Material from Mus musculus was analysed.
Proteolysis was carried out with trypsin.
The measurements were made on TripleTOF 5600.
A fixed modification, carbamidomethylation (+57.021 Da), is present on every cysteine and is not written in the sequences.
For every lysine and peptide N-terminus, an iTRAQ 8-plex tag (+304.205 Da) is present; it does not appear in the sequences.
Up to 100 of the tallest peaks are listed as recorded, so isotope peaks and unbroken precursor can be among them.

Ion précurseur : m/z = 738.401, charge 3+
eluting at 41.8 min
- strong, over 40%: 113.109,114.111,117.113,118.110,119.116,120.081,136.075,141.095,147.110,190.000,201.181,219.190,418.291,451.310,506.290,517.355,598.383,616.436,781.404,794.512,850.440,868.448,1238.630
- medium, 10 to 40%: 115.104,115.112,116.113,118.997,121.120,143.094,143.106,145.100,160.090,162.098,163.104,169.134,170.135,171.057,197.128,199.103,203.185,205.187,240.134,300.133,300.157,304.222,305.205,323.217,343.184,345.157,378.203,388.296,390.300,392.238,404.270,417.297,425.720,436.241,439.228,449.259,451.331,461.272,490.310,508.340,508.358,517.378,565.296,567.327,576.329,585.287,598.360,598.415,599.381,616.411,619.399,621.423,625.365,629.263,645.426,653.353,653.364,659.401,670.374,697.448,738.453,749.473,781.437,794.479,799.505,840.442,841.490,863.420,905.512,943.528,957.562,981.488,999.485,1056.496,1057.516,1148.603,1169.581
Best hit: SGGFQSMGLSYPVFK
Match confidence: 99%
Also possible: none
Theoretical neutral mass: 2212.1812 Da | Explained intensity: 39% | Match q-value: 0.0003 | Organism: Mus musculus | Observed mass: 2212.181 Da | Residues the ladder does not order: none
Fragment assignments: y4 at 794.512 | reporter at 118.110 | b6 at 868.448 | reporter at 117.113 | reporter at 113.109 | b3 at 506.290 | b10-H2O at 1238.630 | y1 at 451.310 | imm Y at 136.075 | b6-H2O at 850.440 | reporter at 119.116 | reporter at 114.111 | y2 at 598.383 | b5 at 781.404 | reporter at 116.113 | b8 at 1056.496 | b1 at 392.238 | b4 at 653.353 | reporter at 115.104 | reporter at 121.120 | reporter at 115.112 | y3 at 697.448 | b9 at 1169.581 | b7 at 999.485 | b2 at 449.259 | a6 at 840.442 | y5 at 957.562 | b7-H2O at 981.488